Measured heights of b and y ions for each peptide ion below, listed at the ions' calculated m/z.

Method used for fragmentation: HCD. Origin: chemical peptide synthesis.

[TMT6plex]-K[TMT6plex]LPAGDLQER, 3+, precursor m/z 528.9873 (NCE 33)
mz:175.119 int:30 (y1)
mz:294.218 int:27 (b1^2+)
mz:304.162 int:1 (y2)
mz:350.760 int:51 (b2^2+)
mz:399.286 int:4 (b3^2+)
mz:432.220 int:1 (y3)
mz:434.805 int:8 (b4^2+)
mz:443.225 int:5 (y8^2+)
mz:463.315 int:5 (b5^2+)
mz:499.767 int:2 (y9^2+)
mz:520.829 int:100 (b6^2+)
mz:545.304 int:38 (y4)
mz:577.371 int:21 (b7^2+)
mz:587.428 int:5 (b1)
mz:641.400 int:25 (b8^2+)
mz:700.512 int:5 (b2)
mz:705.922 int:24 (b9^2+)
mz:717.353 int:7 (y6)
mz:788.390 int:9 (y7)
mz:885.442 int:39 (y8)
mz:998.527 int:8 (y9)

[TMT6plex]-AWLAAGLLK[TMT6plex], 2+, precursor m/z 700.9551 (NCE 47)
mz:301.207 int:100 (b1)
mz:376.276 int:38 (y1)
mz:487.287 int:57 (b2)
mz:489.360 int:20 (y2)
mz:600.371 int:31 (b3)
mz:602.444 int:4 (y3)
mz:659.465 int:10 (y4)
mz:671.408 int:21 (b4)
mz:730.502 int:8 (y5)
mz:742.445 int:9 (b5)
mz:799.466 int:14 (b6)
mz:801.540 int:7 (y6)
mz:912.550 int:3 (b7)
mz:914.624 int:2 (y7)

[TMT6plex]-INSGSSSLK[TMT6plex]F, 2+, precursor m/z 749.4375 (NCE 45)
mz:166.086 int:5 (y1)
mz:343.254 int:100 (b1)
mz:457.297 int:63 (b2)
mz:523.344 int:61 (y2)
mz:544.329 int:25 (b3)
mz:601.351 int:27 (b4)
mz:636.428 int:17 (y3)
mz:688.383 int:28 (b5)
mz:723.460 int:15 (y4)
mz:775.415 int:26 (b6)
mz:810.492 int:11 (y5)
mz:862.447 int:34 (b7)
mz:897.524 int:6 (y6)
mz:954.546 int:10 (y7)
mz:975.531 int:9 (b8)
mz:1041.578 int:8 (y8)
mz:1155.621 int:5 (y9)

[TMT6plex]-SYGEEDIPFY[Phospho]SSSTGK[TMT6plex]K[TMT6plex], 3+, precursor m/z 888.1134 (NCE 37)
mz:317.202 int:20 (b1)
mz:367.270 int:2 (y2^2+)
mz:376.276 int:22 (y1)
mz:395.781 int:10 (y3^2+)
mz:446.305 int:10 (y4^2+)
mz:480.266 int:11 (b2)
mz:489.821 int:10 (y5^2+)
mz:533.337 int:8 (y6^2+)
mz:537.287 int:9 (b3)
mz:576.853 int:9 (y7^2+)
mz:666.330 int:16 (b4)
mz:698.368 int:6 (y8^2+)
mz:733.534 int:2 (y2)
mz:790.555 int:8 (y3)
mz:795.372 int:9 (b5)
mz:820.428 int:39 (y10^2+)
mz:876.971 int:11 (y11^2+)
mz:891.603 int:6 (y4)
mz:910.399 int:100 (b6)
mz:934.484 int:1 (y12^2+)
mz:978.635 int:5 (y5)
mz:1023.483 int:35 (b7)
mz:1065.667 int:6 (y6)
mz:1092.037 int:1 (y15^2+)
mz:1152.699 int:9 (y7)
mz:1267.604 int:2 (b9)
mz:1395.729 int:2 (y8)
mz:1639.850 int:6 (y10)